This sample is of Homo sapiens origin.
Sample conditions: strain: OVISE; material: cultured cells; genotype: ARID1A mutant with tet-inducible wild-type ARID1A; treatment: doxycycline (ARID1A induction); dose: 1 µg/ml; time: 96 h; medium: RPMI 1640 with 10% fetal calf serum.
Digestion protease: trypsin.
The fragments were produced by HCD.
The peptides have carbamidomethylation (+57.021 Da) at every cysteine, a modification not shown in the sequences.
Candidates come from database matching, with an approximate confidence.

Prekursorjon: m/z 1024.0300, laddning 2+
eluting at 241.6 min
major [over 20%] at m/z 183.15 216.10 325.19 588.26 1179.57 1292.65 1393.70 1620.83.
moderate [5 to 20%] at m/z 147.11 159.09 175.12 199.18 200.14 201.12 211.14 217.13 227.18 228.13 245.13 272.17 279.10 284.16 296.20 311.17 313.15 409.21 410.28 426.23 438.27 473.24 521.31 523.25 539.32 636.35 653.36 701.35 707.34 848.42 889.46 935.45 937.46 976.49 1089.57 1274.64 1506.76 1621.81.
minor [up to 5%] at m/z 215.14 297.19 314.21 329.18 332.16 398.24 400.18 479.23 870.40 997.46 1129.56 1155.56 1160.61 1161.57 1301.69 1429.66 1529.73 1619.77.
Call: TNPLNITLPFSFIDYYK with an M+1 precursor
Match probability: 90%
Mods: none | Calculated mass: 2045.0510 Da | Share of listed intensity explained: 72% | Taxon: Homo sapiens | Stretches of unproven order: T1-N2, N5-I6, P9-F10
Assigned peaks: 147.11 [y1]; 183.15 [int. PL-CO]; 200.14 [int. LN-CO]; 211.14 [int. PL]; 215.14 [int. IT]; 216.10 [b2]; 217.13 [int. PF-CO]; 228.13 [int. LN]; 245.13 [int. PF]; 279.10 [int. DY]; 311.17 [int. NIT-H2O]; 313.15 [b3]; 325.19 [int. NPL]; 329.18 [int. NIT]; 332.16 [int. PFS]; 398.24 [a4]; 409.21 [b4-NH3]; 426.23 [b4]; 438.27 [int. PLNI]; 473.24 [y3]; 479.23 [int. PFSF]; 523.25 [b5-NH3]; 539.32 [int. PLNIT]; 588.26 [y4]; 653.36 [b6]; 701.35 [y5]; 707.34 [int. PFSFID]; 848.42 [y6]; 935.45 [y7]; 1161.57 [y9-H2O]; 1179.57 [y9]; 1274.64 [y10-H2O]; 1292.65 [y10]; 1393.70 [y11]; 1620.83 [y13]